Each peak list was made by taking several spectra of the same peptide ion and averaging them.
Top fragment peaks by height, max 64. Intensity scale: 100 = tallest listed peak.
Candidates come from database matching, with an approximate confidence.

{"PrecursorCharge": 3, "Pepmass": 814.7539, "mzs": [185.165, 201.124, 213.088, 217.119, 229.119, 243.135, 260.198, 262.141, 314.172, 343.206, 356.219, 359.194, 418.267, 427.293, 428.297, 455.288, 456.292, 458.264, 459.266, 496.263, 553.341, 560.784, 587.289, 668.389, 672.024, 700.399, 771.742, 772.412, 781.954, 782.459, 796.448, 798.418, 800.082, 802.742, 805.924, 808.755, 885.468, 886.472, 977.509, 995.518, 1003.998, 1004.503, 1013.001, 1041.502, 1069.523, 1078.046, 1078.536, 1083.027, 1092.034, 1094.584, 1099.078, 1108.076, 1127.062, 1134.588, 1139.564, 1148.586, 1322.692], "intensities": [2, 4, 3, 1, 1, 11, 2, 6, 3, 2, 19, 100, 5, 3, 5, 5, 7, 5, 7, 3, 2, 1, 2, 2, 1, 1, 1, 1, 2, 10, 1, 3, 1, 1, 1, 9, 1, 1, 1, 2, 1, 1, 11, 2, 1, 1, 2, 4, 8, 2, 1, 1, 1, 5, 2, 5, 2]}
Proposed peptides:
#1 EVAEIRAPEVVEEQRSSDGTIK: 90%
PTMs: none; Elemental formula: C102H172N30O39; Bond coverage: 10 of 21; Species: Escherichia coli; Residues the ladder does not order: A3-E9, V11-E12, Q14-D18
Peak labels:
201.124 a2
229.119 b2
260.198 y2
314.172 int(AEI)
418.267 y4
496.263 y9^2
560.784 y10^2
771.742 y21^3
808.755 parent-H2O^3
977.509 b9-H2O
995.518 b9
1003.998 b18-H2O^2
1004.503 b18-H2O^2+i
1013.001 b18^2
1041.502 b19^2
1083.027 b20-H2O^2
1092.034 b20^2
1094.584 b10
1139.564 b21-H2O^2
1148.586 b21^2
1322.692 b12

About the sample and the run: Organism of origin: Escherichia coli. Fragmentation | HCD.